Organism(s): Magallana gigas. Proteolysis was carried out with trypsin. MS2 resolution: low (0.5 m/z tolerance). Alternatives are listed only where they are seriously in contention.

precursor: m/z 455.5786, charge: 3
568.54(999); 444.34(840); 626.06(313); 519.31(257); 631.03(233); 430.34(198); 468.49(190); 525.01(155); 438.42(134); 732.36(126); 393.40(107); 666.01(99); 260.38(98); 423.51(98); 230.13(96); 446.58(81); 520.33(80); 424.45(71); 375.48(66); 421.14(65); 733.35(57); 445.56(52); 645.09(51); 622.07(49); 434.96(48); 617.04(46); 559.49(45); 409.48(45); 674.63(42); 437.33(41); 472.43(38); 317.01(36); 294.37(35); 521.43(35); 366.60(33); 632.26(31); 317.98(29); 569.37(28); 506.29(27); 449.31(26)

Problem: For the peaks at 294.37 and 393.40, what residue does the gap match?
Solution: Subtraction gives 99.03, which matches the residue mass of valine (V) (99.07).

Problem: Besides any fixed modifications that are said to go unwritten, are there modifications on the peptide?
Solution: No.

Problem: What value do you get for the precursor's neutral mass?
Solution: (m/z − 1.00728) × 3 = 1363.714 Da.

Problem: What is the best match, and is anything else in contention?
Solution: NDSLWDKIVFK
ID confidence: near certain

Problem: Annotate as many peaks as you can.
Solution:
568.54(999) y9 2+; 444.34(840) ?; 626.06(313) y10 2+; 519.31(257) ?; 631.03(233) ?; 430.34(198) b4 or b7 2+; 468.49(190) y7 2+; 525.01(155) y8 2+; 438.42(134) ?; 732.36(126) ?; 393.40(107) y3; 666.01(99) ?; 260.38(98) ?; 423.51(98) ?; 230.13(96) b2; 446.58(81) ?; 520.33(80) ?; 424.45(71) ?; 375.48(66) ?; 421.14(65) ?; 733.35(57) ?; 445.56(52) ?; 645.09(51) ?; 622.07(49) ?; 434.96(48) ?; 617.04(46) ?; 559.49(45) ?; 409.48(45) ?; 674.63(42) ?; 437.33(41) ?; 472.43(38) ?; 317.01(36) ?; 294.37(35) y2; 521.43(35) ?; 366.60(33) ?; 632.26(31) ?; 317.98(29) ?; 569.37(28) ?; 506.29(27) ?; 449.31(26) ?

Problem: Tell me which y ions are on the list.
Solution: y2, y3, y7, y8, y9 and y10.

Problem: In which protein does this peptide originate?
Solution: Long-chain-fatty-acid--CoA ligase (CGI_10007209, K1PUL2), residues 502 to 512 (not unique: other genes encoding it, 8).

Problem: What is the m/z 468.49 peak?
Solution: You are looking at y7 2+ at m/z 468.49, which corresponds to the last 7 residues (WDKIVFK), charge 2+.